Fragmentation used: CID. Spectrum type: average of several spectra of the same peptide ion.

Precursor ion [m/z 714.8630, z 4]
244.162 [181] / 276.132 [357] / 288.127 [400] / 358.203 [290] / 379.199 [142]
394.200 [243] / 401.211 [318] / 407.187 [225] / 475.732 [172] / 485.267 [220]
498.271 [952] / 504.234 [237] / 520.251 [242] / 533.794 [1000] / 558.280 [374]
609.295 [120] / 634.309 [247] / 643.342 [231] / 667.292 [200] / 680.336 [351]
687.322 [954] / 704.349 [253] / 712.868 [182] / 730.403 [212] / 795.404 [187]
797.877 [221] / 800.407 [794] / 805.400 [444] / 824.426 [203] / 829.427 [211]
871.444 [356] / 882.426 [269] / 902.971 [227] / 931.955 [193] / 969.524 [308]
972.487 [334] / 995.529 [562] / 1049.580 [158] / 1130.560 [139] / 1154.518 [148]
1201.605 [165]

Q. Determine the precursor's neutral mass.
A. Mass (neutral) 2855.423 Da, computed as (m/z − 1.00728) × 4.

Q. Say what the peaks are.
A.
y(2): 244.162
y(4): 358.203
y(6): 558.280
y(7): 687.322
y(8): 800.407
y(9): 871.444
y(10): 972.487
y(12): 1130.560
y(13): 1201.605
y(16)(2+): 795.404
b(3): 407.187
b(4): 504.234
b(6): 704.349
b(7): 805.400
b(9)(2+): 520.251
b(10): 1154.518
b(11)(2+): 634.309
y(15)-H2O(2+): 712.868
b(7)-H2O(2+): 394.200
b(8)-H2O(2+): 475.732
a(3): 379.199
int. FQ: 276.132

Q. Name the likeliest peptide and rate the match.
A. DKYPSITYADLFQLASATAIEEAGGPK [0.99]

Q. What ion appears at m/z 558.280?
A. Ion: y(6). m/z: 558.280. Corresponds to the last 6 residues (EAGGPK), charge 1+.

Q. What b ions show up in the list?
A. b3, b4, b6, b7, b9, b10 and b11.